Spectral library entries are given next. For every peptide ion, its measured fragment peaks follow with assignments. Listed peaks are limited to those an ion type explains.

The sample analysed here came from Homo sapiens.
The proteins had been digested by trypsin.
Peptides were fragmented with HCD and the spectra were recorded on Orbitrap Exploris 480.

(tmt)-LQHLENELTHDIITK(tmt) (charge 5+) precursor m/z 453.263
(110.071,876) <imm(H)>;
(230.170,284) <whole tag>;
(239.113,96) <int(TH)>;
(253.093,185) <int(HD)>;
(304.688,163) <b3^2+>;
(343.253,113) <b1>;
(354.140,123) <int(THD)>;
(376.276,999) <y1>;
(425.750,107) <b5^2+>;
(471.315,337) <b2>;
(477.322,906) <y2>;
(482.772,184) <b6^2+>;
(519.811,112) <y7-18^2+>;
(520.313,122) <y7-17^2+>;
(520.605,723) <b11^3+>;
(547.294,676) <b7^2+>;
(603.842,145) <b8^2+>;
(608.374,229) <b3>;
(645.355,234) <b9-18^2+>
Est. probability: 99%

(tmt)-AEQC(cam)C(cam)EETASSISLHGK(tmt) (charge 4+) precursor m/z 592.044
(110.071,293) <imm(H)>;
(133.043,679) <imm(C(cam))>;
(145.097,80) <int(TA-28)>;
(173.092,77) <int(TA)>;
(230.170,262) <whole tag>;
(285.681,361) <y3^2+>;
(290.081,114) <int(C(cam)E)>;
(301.207,237) <b1>;
(376.275,230) <y1>;
(385.742,77) <y5^2+>;
(430.250,533) <b2>;
(433.297,999) <y2>;
(485.799,105) <y7^2+>;
(530.317,160) <a3>;
(558.308,709) <b3>;
(570.355,757) <y3>;
(615.356,95) <y10^2+>;
(683.442,181) <y4>;
(690.346,172) <a4>;
(718.345,279) <b4>;
(770.474,371) <y5>
Est. probability: 99%

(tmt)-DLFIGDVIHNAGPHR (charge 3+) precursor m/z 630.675
(110.071,801) <imm(H)>;
(120.081,497) <imm(F)>;
(158.093,80) <y1-17>;
(175.119,286) <y1>;
(230.170,999) <whole tag>;
(458.282,82) <b2>;
(537.289,87) <y5>;
(605.348,140) <b3>;
(651.329,184) <y6>;
(788.383,143) <y7>;
(890.486,365) <b6>
Est. probability: 99%

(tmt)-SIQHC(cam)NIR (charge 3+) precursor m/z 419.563
(110.071,999) <imm(H)>;
(133.043,86) <imm(C(cam))>;
(158.092,59) <y1-17>;
(175.119,260) <y1>;
(230.170,122) <whole tag>;
(271.175,45) <y2-17>;
(275.080,87) <int(C(cam)N)>;
(288.203,57) <y2>;
(289.207,71) <a1>;
(298.097,36) <int(HC(cam))>;
(317.202,327) <b1>;
(339.692,29) <b4-17^2+>;
(348.207,41) <b4^2+>;
(350.171,91) <y5^2+>;
(385.220,46) <y3-17>;
(388.168,35) <int(C(cam)NI)>;
(402.243,104) <y3>;
(412.277,44) <b2-18>;
(413.885,53) <parent-17^3+>;
(414.222,63) <parent-17^3+ M+1>;
(430.286,467) <b2>;
(530.350,122) <a3>;
(545.246,65) <y4-17>;
(558.344,426) <b3>;
(562.276,622) <y4>;
(699.335,209) <y5>;
(810.370,64) <y6-17>;
(827.396,38) <y6>
Est. probability: 99%